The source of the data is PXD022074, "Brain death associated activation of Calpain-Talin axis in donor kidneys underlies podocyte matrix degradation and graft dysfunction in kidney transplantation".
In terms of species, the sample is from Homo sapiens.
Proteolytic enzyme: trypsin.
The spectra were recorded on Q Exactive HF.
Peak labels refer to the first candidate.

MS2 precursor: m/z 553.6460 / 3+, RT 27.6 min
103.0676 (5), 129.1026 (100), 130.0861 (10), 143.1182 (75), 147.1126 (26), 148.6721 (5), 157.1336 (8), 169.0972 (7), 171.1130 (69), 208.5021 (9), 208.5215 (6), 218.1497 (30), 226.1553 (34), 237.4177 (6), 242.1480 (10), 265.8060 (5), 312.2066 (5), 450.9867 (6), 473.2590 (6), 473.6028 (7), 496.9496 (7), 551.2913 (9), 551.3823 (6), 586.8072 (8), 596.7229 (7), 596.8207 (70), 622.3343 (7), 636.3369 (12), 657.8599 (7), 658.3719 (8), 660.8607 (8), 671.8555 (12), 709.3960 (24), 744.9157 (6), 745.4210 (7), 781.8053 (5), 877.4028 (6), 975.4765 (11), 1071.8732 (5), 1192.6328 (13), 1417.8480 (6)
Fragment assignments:
y1 147.1126
y2 218.1497
y11 1192.6328
y11++ 596.8207
y12++ 660.8607
y13++ 709.3960
y14++ 744.9157
b2 171.1130
b3 242.1480
b12++ 622.3343
b13++ 671.8555
y1-H2O 129.1026
y1-NH3 130.0861
a2 143.1182
int(AP) 169.0972
int(PK) 226.1553
y14++ isotope 745.4210
Plausible peptides:
  AVAPKPSSRGEYVVAK, probability 0.99
Molecular formula: C74H123N21O22
Calculated monoisotopic mass: 1657.9152 Da
Mass error: +0.6 ppm
Intensity explained: 75%
Bond coverage: 8 of 15
Protein's organism: Homo sapiens